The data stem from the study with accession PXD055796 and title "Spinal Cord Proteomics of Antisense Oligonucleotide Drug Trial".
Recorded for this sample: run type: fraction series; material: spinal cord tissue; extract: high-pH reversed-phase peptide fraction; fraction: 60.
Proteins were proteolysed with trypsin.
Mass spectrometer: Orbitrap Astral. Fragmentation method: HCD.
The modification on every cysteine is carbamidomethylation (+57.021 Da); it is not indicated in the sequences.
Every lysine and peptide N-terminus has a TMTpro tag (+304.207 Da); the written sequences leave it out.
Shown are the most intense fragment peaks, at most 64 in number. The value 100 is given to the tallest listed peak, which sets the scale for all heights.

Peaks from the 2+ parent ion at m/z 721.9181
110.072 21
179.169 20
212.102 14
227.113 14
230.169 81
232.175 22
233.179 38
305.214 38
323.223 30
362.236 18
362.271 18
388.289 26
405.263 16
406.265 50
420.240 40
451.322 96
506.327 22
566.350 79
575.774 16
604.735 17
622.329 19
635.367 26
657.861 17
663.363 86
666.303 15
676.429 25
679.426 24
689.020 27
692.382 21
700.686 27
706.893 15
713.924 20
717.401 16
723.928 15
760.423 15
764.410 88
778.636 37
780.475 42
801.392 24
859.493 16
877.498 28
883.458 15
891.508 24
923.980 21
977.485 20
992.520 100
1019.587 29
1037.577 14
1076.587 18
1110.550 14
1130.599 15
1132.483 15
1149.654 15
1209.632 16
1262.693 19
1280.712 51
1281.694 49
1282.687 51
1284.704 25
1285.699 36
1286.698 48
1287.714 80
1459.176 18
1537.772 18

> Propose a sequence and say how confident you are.
#1 TQETIDK, probability 0.95

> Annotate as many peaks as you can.
992.520 = b6, 451.322 = y1, 764.410 = b4, 663.363 = b3, 566.350 = y2, 406.265 = b1, 780.475 = y4, 305.214 = tag ion, 1019.587 = y6-H2O, 877.498 = b5, 635.367 = a3, 891.508 = y5-H2O, 679.426 = y3, 506.327 = a2, 859.493 = b5-H2O, 1037.577 = y6